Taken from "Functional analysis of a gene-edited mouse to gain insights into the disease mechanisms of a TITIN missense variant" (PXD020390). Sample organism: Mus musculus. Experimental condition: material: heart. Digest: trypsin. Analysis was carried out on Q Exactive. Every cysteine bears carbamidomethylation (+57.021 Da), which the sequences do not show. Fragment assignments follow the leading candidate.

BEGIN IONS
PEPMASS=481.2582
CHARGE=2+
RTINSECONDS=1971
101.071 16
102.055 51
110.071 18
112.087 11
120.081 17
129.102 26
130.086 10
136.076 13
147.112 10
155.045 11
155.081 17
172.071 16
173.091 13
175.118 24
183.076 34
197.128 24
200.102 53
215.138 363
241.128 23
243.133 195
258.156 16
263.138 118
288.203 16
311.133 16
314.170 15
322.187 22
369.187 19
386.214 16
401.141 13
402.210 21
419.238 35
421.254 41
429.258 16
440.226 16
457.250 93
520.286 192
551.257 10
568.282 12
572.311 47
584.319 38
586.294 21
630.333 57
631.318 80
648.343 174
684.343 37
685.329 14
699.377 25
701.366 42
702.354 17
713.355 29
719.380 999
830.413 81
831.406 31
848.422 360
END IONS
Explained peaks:
y2 +PF: 263.138
y3 +R: 419.238
y4 +T: 520.286
y5 +Q: 648.343
y6 +A: 719.380
y7 +E: 848.422
b2 +LE: 243.133
b3 +A: 314.170
b6 +QTR: 699.377
y3-NH3: 402.210
y5-H2O: 630.333
y5-NH3: 631.318
y6-H2O: 701.366
y6-NH3: 702.354
y7-H2O: 830.413
a2: 215.138
internal-AQ: 200.102
internal-TR: 258.156
internal-QTR: 386.214
internal-AQTR: 457.250
immonium Q: 101.071
immonium E: 102.055
immonium R-NH3: 112.087
immonium F: 120.081
Matches:
1. LEAQTRPF [confident]
PTMs: none; Formula: C43H68N12O13; Theoretical neutral mass: 960.5029 Da; Error: -1.1 ppm; Share of listed intensity explained: 83%; Cleavages seen: 6 of 7; Cleavage: one end was not made by the enzyme; Order not fixed by the main ion series: P7-F8